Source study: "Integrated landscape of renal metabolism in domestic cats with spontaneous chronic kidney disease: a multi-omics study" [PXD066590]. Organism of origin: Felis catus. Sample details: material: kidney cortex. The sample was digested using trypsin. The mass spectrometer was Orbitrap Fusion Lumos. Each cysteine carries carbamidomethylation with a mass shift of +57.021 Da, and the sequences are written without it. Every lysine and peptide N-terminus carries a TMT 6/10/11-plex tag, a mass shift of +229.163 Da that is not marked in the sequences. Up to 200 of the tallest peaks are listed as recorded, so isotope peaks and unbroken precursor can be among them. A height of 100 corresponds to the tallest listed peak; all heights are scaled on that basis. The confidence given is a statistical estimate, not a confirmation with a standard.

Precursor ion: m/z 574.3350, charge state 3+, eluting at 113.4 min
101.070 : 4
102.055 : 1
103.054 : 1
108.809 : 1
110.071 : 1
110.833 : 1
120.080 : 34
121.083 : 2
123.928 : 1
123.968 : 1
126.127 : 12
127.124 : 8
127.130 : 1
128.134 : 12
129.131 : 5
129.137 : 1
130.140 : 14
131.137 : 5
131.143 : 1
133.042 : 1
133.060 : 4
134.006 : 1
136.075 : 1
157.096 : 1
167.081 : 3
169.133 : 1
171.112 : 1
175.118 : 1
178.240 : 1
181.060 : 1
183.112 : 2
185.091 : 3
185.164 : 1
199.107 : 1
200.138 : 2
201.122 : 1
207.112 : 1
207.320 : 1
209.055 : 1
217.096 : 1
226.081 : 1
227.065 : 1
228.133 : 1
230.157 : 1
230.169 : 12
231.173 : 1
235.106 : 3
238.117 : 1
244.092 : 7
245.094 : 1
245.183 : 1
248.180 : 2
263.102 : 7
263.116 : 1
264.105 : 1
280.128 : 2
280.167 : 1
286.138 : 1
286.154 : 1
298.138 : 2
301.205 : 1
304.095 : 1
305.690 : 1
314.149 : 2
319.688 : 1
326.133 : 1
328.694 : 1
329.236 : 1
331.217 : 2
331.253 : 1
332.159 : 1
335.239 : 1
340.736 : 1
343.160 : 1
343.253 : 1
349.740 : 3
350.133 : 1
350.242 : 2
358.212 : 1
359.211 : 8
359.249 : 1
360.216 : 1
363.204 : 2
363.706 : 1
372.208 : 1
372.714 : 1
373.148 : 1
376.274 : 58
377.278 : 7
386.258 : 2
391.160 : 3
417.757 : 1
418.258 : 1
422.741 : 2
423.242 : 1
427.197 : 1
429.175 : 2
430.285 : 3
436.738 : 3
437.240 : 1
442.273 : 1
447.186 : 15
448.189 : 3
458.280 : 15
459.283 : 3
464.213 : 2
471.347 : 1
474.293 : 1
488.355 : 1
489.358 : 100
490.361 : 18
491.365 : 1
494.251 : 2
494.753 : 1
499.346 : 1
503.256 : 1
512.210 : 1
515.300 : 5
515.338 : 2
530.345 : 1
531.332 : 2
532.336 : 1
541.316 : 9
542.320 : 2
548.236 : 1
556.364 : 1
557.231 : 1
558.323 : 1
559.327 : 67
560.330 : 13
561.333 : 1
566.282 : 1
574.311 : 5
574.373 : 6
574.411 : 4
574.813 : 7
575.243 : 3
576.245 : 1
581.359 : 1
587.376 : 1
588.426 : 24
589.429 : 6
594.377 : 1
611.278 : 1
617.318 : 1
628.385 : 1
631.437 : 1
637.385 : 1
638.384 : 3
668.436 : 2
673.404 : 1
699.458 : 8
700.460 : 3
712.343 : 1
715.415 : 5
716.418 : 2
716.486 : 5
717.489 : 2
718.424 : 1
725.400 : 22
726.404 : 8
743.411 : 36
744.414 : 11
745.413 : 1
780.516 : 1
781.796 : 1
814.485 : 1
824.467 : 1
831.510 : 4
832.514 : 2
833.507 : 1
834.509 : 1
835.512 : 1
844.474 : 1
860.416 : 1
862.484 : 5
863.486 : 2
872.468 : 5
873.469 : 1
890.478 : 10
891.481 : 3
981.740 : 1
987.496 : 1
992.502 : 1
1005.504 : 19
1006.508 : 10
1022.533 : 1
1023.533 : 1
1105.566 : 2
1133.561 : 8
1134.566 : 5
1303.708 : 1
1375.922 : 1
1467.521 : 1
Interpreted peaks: y1 376.274, y2 489.358, y2(2+) 245.183, y3 588.426, y4 716.486, y5 831.510, b1 359.211, b2 458.280, b3 559.327, b5 743.411, b6 890.478, b7 1005.504, b8 1133.561, y1-NH3 359.249, y2-H2O 471.347, y4-NH3 699.458, y5-NH3 814.485, b3-H2O 541.316, b5-H2O 725.400, b6-H2O 872.468, b7-H2O 987.496, a1 331.217, a2 430.285, a3 531.332, a5 715.415, a6 862.484, a8 1105.566, int PS-CO 157.096, int PS-H2O 167.081, int TP-CO 171.112, int VT-H2O 183.112, int PS 185.091, int TP 199.107, int QV-CO 200.138, int VT 201.122, int SF-CO 207.112, int SF-H2O 217.096, int QV 228.133, int SF 235.106, int DQ 244.092, int FD 263.102, int TPS 286.138, int PSF-H2O 314.149, int PSF 332.159, int DQV 343.160, int SFD 350.133, int FDQ 391.160, int PSFD 447.186, int PSFDQ 575.243, imm. Q 101.070, imm. E 102.055, imm. F 120.080, cleaved tag 230.169, reporter 126.127, reporter 127.124, reporter 127.130, reporter 128.134, reporter 129.131, reporter 129.137, reporter 130.140, reporter 131.137, reporter 131.143, imm. F+i 121.083, cleaved tag+i 231.173, int DQ+i 245.094, int FD+i 264.105, b1+i 360.216, y1+i 377.278, int PSFD+i 448.189, b2+i 459.283, y2+i 490.361, y2+2i 491.365, a3+i 532.336, b3-H2O+i 542.320, b3+i 560.330, b3+2i 561.333, int PSFDQ+i 576.245, y3+i 589.429, y4-NH3+i 700.460, a5+i 716.418, y4+i 717.489, b5-H2O+i 726.404, b5+i 744.414, b5+2i 745.413, y5+i 832.514, a6+i 863.486, b6-H2O+i 873.469, b6+i 891.481, b7+i 1006.508, b8+i 1134.566
Best match: EVTPSFDQVIK (firm, 99%)
Modified residues: only the fixed ones
Calculated monoisotopic mass: 1719.9813 Da
Mass error: +1.1 ppm
Cleavages seen: 9 of 10
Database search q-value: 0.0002
Species: Felis catus
Neutral mass: 1719.983 Da
Stretches of unproven order: P4-S5